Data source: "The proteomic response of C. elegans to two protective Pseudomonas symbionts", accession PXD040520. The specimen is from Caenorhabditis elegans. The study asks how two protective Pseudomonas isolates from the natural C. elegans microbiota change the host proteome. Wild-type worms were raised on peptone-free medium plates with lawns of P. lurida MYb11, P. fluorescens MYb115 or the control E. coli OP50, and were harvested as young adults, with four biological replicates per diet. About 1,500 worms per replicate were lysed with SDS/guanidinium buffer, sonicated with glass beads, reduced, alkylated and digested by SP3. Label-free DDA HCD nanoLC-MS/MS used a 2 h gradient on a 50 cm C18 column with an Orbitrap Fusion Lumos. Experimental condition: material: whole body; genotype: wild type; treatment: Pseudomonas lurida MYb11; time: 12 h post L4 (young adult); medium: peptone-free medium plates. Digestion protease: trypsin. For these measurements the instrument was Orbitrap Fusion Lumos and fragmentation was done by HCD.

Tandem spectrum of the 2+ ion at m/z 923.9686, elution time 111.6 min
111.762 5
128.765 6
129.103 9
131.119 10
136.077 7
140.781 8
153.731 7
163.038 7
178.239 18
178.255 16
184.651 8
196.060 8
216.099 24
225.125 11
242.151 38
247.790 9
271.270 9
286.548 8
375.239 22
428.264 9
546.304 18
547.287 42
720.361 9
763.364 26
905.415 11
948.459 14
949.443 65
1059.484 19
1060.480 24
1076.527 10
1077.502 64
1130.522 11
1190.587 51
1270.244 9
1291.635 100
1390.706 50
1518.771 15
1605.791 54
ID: LQSQVTLQWTDGN(+0.98)TVR
Estimated confidence: 0.98
Other candidates: n/a
Mods: deamidation on N13
Matched intensity: 73%
Protein: Vitellogenin-6 (vit-6, P18948)
Location: 64-79
Species: Caenorhabditis elegans
Measured neutral mass: 1845.923 Da
Residues the ladder does not order: L1-Q2, T10-D11, G12-N13, T14-R16
Explained peaks:
111.762 5 ?
128.765 6 ?
129.103 9 ?
131.119 10 ?
136.077 7 ?
140.781 8 ?
153.731 7 ?
163.038 7 ?
178.239 18 ?
178.255 16 ?
184.651 8 ?
196.060 8 ?
216.099 24 internal-QS
225.125 11 b2-NH3
242.151 38 b2
247.790 9 ?
271.270 9 ?
286.548 8 ?
375.239 22 y3
428.264 9 ?
546.304 18 ?
547.287 42 y5
720.361 9 ?
763.364 26 y7
905.415 11 ?
948.459 14 ?
949.443 65 y8
1059.484 19 y9-H2O
1060.480 24 y9-NH3
1076.527 10 ?
1077.502 64 y9
1130.522 11 ?
1190.587 51 y10
1270.244 9 ?
1291.635 100 y11
1390.706 50 y12
1518.771 15 y13
1605.791 54 y14